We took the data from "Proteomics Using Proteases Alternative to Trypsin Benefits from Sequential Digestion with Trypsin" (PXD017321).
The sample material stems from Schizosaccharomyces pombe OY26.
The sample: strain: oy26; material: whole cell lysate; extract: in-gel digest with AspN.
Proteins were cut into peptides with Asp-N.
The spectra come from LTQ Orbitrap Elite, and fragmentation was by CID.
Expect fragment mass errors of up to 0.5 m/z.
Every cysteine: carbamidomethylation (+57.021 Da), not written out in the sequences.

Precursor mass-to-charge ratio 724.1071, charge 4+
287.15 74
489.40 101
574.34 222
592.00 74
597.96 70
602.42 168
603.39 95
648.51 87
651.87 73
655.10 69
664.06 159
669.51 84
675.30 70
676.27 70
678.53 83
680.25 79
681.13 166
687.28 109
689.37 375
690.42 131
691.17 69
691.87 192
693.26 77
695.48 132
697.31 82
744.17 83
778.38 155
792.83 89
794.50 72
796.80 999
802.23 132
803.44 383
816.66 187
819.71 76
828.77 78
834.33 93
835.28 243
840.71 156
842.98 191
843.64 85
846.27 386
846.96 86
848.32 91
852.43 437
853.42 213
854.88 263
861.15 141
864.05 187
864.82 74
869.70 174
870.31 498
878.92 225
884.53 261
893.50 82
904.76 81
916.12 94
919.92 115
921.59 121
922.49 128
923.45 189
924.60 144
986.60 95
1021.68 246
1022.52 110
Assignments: 287.15 b2 | 489.40 y4 | 602.42 y5 | 689.37 y6 | 690.42 y6 isotope | 796.80 b14^2+ | 803.44 y21^3+ | 846.27 y22^3+ | 852.43 y7 | 853.42 y7 isotope | 861.15 b15^2+ | 904.76 b16^2+ | 923.45 y8 | 1021.68 b18^2+
Interpretation: [Acetyl]-DEAESGRIQAKNHLESYAYSLRNSL, very low
Neutral mass: 2892.399 Da